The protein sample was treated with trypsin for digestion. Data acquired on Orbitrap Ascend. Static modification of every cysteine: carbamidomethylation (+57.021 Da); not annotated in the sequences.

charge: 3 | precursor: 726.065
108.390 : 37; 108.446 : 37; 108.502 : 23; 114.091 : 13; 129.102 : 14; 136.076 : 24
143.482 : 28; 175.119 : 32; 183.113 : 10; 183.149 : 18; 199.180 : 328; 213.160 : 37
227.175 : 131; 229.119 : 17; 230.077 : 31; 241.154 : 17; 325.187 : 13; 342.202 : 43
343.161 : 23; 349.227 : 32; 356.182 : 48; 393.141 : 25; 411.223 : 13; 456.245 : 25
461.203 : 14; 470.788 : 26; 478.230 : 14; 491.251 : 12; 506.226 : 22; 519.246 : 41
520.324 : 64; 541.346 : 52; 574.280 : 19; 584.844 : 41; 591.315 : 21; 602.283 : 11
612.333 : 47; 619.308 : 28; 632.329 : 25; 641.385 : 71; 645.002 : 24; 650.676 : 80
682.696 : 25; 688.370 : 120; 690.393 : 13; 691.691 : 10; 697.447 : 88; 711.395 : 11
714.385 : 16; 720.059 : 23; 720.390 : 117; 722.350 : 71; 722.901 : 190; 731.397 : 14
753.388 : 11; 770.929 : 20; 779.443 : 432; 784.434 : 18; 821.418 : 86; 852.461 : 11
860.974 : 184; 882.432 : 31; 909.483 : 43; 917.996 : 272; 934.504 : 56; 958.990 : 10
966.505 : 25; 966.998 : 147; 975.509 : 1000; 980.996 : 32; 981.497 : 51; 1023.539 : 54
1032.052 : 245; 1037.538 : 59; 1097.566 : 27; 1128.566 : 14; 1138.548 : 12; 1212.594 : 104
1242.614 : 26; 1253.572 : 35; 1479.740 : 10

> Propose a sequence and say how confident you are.
  ILDNYLM[Dioxidation]LEVKDRPVIGR (prob. 90%)

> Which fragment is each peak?
y1 (175.119) | y5 (541.346) | y6 (697.447) | y6^2 (349.227) | y8^2 (470.788) | y9^2 (520.324) | y10^2 (584.844) | y11^2 (641.385) | y12^2 (722.901) | y13^2 (779.443) | y14^2 (860.974) | y15^2 (917.996) | y15^3 (612.333) | y16^2 (975.509) | y16^3 (650.676) | y17^2 (1032.052) | y17^3 (688.370) | b2 (227.175) | b3 (342.202) | b4 (456.245) | b5 (619.308) | b12 (1479.740) | y13-NH3^2 (770.929) | y14-NH3^2 (852.461) | y15-NH3^2 (909.483) | y16-H2O^2 (966.505) | y16-NH3^2 (966.998) | y17-NH3^2 (1023.539) | b5-NH3 (602.283) | b6-H2O (714.385) | a2 (199.180) | a5 (591.315) | p-H2O^3 (720.059) | p-NH3^3 (720.390) | int VI (213.160) | int LD (229.119) | int DN (230.077) | int LDN (343.161) | int DNY (393.141) | int LDNY (506.226) | int LM[Dioxidation]LE (519.246) | immonium Y (136.076)